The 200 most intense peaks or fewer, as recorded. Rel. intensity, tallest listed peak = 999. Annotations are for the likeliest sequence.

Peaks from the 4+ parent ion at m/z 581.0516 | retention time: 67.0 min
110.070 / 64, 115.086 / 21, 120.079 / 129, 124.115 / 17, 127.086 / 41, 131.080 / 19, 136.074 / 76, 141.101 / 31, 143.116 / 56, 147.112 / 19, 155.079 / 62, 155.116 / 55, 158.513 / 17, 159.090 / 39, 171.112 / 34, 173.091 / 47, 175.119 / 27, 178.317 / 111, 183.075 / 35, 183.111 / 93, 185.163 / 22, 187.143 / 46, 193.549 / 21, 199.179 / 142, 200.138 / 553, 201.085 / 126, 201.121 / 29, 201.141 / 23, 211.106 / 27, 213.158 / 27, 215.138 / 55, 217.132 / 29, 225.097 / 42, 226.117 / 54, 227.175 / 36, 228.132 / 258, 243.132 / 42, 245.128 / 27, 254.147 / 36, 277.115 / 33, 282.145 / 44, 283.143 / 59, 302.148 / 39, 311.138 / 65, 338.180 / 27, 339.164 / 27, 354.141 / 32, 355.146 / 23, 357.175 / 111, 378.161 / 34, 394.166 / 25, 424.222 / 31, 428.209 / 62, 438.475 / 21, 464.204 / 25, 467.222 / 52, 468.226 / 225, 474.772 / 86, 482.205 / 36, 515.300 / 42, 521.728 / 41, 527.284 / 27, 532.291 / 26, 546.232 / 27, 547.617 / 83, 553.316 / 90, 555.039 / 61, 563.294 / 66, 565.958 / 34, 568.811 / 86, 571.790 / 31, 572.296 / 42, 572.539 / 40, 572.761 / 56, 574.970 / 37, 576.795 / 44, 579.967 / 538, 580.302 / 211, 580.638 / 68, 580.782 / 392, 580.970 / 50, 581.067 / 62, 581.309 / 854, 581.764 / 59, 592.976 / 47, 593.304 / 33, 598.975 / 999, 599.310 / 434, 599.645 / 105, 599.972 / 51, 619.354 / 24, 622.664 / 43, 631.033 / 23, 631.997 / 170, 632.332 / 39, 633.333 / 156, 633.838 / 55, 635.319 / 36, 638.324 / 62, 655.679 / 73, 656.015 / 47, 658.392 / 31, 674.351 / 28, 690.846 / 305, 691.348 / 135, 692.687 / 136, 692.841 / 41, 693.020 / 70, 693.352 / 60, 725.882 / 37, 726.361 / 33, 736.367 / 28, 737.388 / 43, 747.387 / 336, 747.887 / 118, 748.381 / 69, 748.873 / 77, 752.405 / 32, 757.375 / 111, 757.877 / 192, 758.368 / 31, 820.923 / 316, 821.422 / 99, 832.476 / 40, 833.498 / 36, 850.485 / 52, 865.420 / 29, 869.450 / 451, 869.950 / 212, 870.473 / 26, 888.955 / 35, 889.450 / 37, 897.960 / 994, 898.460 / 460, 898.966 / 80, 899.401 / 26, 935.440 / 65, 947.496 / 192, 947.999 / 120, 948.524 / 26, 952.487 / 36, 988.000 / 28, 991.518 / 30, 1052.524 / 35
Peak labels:
175.119,y(1)+ +R
515.300,y(4)+ +SRP
568.811,y(9)++
633.333,y(10)++ +E
690.846,y(11)++ +D
747.387,y(12)++ +L
820.923,y(13)++ +F
547.617,y(13)+++
869.450,y(14)++ +P
897.960,y(15)++ +G
598.975,y(15)+++
947.496,y(16)++ +V
631.997,y(16)+++
655.679,y(17)+++ +A
228.132,b(2)+ +NL
357.175,b(3)+ +E
428.209,b(4)+ +A
527.284,b(5)+ +V
888.955,y(15)-H2O++
211.106,b(2)-NH3+
339.164,b(3)-H2O+
200.138,a(2)+
576.795,precursor-NH3++++
127.086,internal-GP-CO
143.116,internal-AV-CO
155.079,internal-GP
171.112,internal-AV
173.091,internal-EA-CO
183.075,internal-EA-H2O
183.111,internal-LS-H2O
199.179,internal-IL-CO
201.085,internal-EA
201.121,internal-LS
215.138,internal-LE-CO
217.132,internal-PF-CO
227.175,internal-IL
243.132,internal-LE
245.128,internal-PF
254.147,internal-VGP
302.148,internal-GPF
110.070,immonium H
120.079,immonium F
201.141,a(2)+ 13C
599.310,y(15)+++ 13C
599.645,y(15)+++ 13C2
632.332,y(16)+++ 13C
633.838,y(10)++ 13C
656.015,y(17)+++ 13C
691.348,y(11)++ 13C
747.887,y(12)++ 13C
821.422,y(13)++ 13C
869.950,y(14)++ 13C
889.450,y(15)-H2O++ 13C
898.460,y(15)++ 13C
898.966,y(15)++ 13C2
947.999,y(16)++ 13C
Likeliest peptide: NLEAVGPFLDEHEEILSRPR (0.99)
Modified residues: none
Theoretical neutral mass: 2320.1812 Da
Mass error: -1.7 ppm
Explained intensity: 59%
Protein's organism: Rhodotorula toruloides
Observed mass: 2320.177 Da
Order not shown by the fragments: N1-L2, H12-L16, S17-P19

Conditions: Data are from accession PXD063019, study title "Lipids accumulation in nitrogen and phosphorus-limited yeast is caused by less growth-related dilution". The study's record names Yarrowia lipolytica and Rhodotorula toruloides. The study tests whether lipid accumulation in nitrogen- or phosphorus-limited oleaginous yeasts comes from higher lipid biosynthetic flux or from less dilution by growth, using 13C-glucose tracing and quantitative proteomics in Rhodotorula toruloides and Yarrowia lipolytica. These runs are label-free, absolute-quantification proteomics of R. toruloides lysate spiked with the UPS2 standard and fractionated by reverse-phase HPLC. Sample details: strain: IFO0880; material: cells; method: label-free data-dependent acquisition, Orbitrap Fusion Lumos. For digestion, trypsin was used. Peptide fragmentation: HCD.